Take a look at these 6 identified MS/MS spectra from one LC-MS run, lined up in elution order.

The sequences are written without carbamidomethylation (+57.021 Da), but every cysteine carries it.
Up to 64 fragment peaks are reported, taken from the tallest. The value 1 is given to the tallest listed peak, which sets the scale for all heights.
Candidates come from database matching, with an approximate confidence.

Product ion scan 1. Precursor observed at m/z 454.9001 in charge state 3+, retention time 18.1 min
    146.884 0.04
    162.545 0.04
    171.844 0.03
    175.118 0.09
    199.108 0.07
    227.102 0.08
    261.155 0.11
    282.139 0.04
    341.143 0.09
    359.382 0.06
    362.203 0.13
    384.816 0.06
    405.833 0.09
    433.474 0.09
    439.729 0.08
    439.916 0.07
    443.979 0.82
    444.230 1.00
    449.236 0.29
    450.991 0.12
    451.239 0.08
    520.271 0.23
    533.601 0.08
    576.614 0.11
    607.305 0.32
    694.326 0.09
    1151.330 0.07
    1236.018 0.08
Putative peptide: IKPENSSSASTGGK
Match probability: 90%
Mods: none; Monoisotopic mass: 1361.6787 Da; Observed mass: 1361.678 Da; Order not shown by the fragments: I1-S6, G12-K14
Annotated peaks:
261.16	y3
341.14	internal PEN
362.20	y4
449.24	y5
520.27	y6
607.31	y7
694.33	y8

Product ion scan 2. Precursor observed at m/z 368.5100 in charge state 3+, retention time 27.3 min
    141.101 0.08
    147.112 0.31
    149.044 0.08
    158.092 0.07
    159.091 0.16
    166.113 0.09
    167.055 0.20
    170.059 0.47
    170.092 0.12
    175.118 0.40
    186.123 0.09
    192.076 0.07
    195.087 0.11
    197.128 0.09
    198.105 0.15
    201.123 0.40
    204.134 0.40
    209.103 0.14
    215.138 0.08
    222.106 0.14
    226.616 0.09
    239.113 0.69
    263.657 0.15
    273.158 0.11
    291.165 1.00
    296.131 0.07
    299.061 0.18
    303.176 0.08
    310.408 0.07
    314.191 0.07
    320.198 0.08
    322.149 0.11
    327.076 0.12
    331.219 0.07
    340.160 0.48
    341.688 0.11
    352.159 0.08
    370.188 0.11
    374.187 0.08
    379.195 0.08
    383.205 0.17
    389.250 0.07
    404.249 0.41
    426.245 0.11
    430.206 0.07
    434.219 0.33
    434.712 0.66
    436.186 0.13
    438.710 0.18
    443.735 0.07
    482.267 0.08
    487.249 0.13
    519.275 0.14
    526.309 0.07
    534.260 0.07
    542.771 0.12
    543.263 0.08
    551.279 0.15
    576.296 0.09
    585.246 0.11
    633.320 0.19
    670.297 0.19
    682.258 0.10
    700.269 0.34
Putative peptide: THTMGGDLSGK
Match probability: 99%
Mods: none; Monoisotopic mass: 1102.5077 Da; Observed mass: 1102.508 Da; Order not shown by the fragments: T1-H2
Annotated peaks:
147.11	y1
186.12	y2-H2O
204.13	y2
239.11	b2
273.16	y3-H2O
291.17	y3
322.15	b3-H2O
340.16	b3
404.25	y4
519.28	y5
576.30	y6
585.25	b6
633.32	y7
682.26	b7-H2O
700.27	b7

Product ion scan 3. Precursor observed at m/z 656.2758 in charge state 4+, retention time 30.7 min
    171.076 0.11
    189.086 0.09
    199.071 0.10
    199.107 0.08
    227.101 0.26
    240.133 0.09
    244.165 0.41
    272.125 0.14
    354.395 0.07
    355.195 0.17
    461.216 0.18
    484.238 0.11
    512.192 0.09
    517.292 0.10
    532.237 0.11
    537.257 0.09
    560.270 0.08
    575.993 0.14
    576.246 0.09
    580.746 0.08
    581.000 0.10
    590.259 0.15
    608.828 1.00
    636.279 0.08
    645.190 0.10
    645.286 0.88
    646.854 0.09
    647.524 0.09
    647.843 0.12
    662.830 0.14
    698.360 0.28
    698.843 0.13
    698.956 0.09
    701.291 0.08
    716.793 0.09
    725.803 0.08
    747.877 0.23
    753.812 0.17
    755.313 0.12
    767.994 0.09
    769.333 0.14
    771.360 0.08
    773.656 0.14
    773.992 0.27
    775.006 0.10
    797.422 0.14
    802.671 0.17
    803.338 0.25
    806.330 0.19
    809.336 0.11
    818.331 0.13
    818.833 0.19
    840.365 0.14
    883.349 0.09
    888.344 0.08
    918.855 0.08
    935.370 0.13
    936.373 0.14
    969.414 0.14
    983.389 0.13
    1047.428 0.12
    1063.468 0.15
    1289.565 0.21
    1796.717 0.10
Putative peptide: ESSPEKEAEEGCPEKESEEGCPK
Match probability: 99%
Mods: only the fixed ones; Monoisotopic mass: 2621.0745 Da; Observed mass: 2621.074 Da; Order not shown by the fragments: E1-S2, P4-E9, G11-C12, P13-E14, S17-E18, G20-C21, P22-K23
Annotated peaks:
189.09	a2
199.07	b2-H2O
199.11	internal PE-CO
227.10	internal PE
244.17	y2
272.13	internal SSP
355.20	internal PEK
461.22	y4
484.24	internal PEKE
512.19	b5-H2O
532.24	y9^2+
590.26	y5
636.28	y11-H2O^2+
645.29	y11^2+
701.29	y6-H2O
716.79	y12-NH3^2+
753.81	y13^2+
769.33	b7-H2O
773.66	y20^3+
773.99	y20^3+ iso1
802.67	y21^3+
806.33	y7
818.33	y14^2+
818.83	y14^2+ iso1
840.37	b8-H2O
935.37	y8
936.37	y8 iso1
969.41	b9-H2O
1063.47	y9
1289.57	y11

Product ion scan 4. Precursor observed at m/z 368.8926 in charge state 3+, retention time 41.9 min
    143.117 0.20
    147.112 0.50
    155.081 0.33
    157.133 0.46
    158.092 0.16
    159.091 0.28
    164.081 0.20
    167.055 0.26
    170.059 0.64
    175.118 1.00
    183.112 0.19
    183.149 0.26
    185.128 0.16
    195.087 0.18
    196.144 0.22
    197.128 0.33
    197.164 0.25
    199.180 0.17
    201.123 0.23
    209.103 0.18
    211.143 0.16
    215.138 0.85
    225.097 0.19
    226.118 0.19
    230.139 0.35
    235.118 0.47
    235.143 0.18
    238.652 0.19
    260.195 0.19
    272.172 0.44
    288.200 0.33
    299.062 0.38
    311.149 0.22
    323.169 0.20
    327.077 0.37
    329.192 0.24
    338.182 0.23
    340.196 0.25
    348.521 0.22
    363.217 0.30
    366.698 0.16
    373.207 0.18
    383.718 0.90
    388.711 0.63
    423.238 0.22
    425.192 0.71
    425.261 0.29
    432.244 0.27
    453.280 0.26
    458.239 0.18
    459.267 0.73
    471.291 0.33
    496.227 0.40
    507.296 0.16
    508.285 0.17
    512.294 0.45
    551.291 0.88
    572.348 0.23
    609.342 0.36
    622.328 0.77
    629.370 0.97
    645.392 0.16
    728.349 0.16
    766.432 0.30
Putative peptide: KLPHGLGNLR
Match probability: 99%
Mods: none; Monoisotopic mass: 1103.6564 Da; Observed mass: 1103.656 Da; Order not shown by the fragments: K1-L2, G7-N8
Annotated peaks:
158.09	y1-NH3
175.12	y1
230.14	y4^2+
238.65	b4^2+
288.20	y2
363.22	parent-NH3^3+
383.72	y7^2+
432.24	y8^2+
459.27	y4
572.35	y5
629.37	y6
766.43	y7

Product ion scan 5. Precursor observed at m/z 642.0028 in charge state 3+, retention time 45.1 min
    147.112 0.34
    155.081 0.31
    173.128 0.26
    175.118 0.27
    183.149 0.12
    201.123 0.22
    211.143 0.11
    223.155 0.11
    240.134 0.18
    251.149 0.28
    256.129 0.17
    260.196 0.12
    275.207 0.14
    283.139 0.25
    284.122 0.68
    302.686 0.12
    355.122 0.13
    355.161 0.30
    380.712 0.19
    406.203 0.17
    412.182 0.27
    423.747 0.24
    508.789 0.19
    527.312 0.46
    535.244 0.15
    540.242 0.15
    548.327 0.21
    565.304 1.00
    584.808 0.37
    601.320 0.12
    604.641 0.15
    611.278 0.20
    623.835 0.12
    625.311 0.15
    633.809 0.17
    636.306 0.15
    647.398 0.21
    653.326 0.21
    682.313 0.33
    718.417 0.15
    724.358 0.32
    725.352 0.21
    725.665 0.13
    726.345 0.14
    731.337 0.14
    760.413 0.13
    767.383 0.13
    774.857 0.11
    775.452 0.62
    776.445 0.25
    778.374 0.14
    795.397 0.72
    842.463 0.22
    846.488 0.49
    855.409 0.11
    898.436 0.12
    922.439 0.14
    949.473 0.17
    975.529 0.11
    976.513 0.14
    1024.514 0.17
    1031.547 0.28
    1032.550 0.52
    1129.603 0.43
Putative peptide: LPGQEGAAAPGEAGAVCLKK
Match probability: 99%
Mods: only the fixed ones; Monoisotopic mass: 1922.9884 Da; Observed mass: 1922.987 Da; Order not shown by the fragments: L1-P2, G3-A7, C17-L18
Annotated peaks:
147.11	y1
155.08	internal PG
183.15	a2
211.14	b2
240.13	internal AAP
275.21	y2
283.14	internal PGQ
284.12	internal PGE
355.16	internal APGE
412.18	internal PGQE
423.75	y8^2+
540.24	internal PGQEGA
548.33	y4
565.30	y11^2+
636.31	b7-NH3
647.40	y5
653.33	b7
718.42	y6
724.36	b8
775.45	y7
778.37	b9-NH3
795.40	b9
846.49	y8
949.47	b11
975.53	y9
1032.55	y10
1129.60	y11

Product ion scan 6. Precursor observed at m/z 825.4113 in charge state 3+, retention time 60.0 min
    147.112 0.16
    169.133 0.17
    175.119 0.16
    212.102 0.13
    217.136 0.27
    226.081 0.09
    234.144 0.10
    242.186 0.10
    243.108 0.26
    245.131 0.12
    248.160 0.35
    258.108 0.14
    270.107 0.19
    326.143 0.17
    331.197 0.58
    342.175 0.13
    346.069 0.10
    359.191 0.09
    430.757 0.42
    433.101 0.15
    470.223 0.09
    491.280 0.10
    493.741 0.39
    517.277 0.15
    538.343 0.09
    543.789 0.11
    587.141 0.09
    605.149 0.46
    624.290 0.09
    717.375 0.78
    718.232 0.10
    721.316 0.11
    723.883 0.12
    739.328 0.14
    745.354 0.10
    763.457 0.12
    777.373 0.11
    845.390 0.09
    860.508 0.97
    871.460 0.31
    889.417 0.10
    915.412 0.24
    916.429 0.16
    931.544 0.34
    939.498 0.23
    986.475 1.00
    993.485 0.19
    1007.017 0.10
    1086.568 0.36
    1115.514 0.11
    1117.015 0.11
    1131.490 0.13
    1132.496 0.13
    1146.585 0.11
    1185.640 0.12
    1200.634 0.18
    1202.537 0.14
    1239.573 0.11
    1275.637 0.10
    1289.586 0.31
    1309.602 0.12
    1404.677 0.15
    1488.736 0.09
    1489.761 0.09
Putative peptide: KLPNNPAFGFVSSEPGDPEKDTK
Match probability: 99%
Mods: none; Monoisotopic mass: 2473.2125 Da; Observed mass: 2473.212 Da; Order not shown by the fragments: K1-L2, P3-G9, G16-D17, P18-E19, K20-D21
Annotated peaks:
147.11	y1
242.19	b2
248.16	y2
270.11	internal PGD
326.14	internal PNN
359.19	y6^2+
470.22	internal DPEK
491.28	y4
493.74	y9^2+
543.79	b10^2+
717.38	y6
889.42	y8
939.50	b9
986.48	y9
1086.57	b10
1115.51	y10
1117.02	y21^2+
1185.64	b11
1202.54	y11
1289.59	y12
1488.74	b14

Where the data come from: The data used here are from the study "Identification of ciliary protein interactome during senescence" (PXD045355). Sample: Homo sapiens. Sample conditions: strain: RPTEC/TERT1; material: renal proximal tubular epithelial cells; genotype: APEX2 only; extract: streptavidin enrichment of biotinylated proteins. The digesting enzyme was trypsin. Spectra from Q Exactive.